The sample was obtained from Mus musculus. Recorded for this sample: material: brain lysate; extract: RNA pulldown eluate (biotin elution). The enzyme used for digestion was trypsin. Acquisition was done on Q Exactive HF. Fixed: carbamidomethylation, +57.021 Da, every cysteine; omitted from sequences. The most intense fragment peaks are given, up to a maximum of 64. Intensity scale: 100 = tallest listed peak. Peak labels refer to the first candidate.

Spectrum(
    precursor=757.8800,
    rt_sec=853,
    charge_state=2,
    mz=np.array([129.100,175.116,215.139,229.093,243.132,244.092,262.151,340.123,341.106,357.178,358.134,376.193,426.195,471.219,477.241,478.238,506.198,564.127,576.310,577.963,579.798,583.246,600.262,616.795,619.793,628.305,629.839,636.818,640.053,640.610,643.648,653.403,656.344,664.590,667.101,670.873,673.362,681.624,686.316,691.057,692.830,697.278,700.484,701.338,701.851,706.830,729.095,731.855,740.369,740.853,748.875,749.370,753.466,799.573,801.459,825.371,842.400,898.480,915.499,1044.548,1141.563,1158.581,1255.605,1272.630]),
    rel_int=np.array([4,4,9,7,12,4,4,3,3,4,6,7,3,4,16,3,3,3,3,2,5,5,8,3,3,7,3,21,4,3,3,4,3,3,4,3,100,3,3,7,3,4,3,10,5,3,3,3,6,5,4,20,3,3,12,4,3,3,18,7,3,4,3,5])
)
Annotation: 175.116 y1, 215.139 a2, 229.093 int(NN), 243.132 b2, 244.092 int(EN), 262.151 y2, 340.123 int(ENN-H2O), 357.178 b3, 358.134 int(ENN), 376.193 y3, 471.219 b4, 477.241 y4, 576.310 y5, 579.798 y10++, 600.262 b5, 628.305 y11-NH3++, 636.818 y11++, 673.362 y6, 692.830 y12-NH3++, 697.278 b6-NH3, 701.338 y12++, 748.875 p-H2O++, 749.370 p-NH3++, 801.459 y7, 825.371 b7-NH3, 842.400 b7, 898.480 y8-NH3, 915.499 y8, 1044.548 y9, 1141.563 y10-NH3, 1158.581 y10, 1255.605 y11-NH3, 1272.630 y11
Best hit: LENNENKPVTNSR
P(correct): 99%
Alternative assignments: -
Chemical formula: C61H103N21O24 | Theoretical neutral mass: 1513.7485 Da | Mass error: -2.0 ppm | Bond coverage: 12 of 12 | Protein match: YTH domain-containing family protein 2 (Ythdf2, Q91YT7) | Species: Mus musculus | Observed mass: 1513.745 Da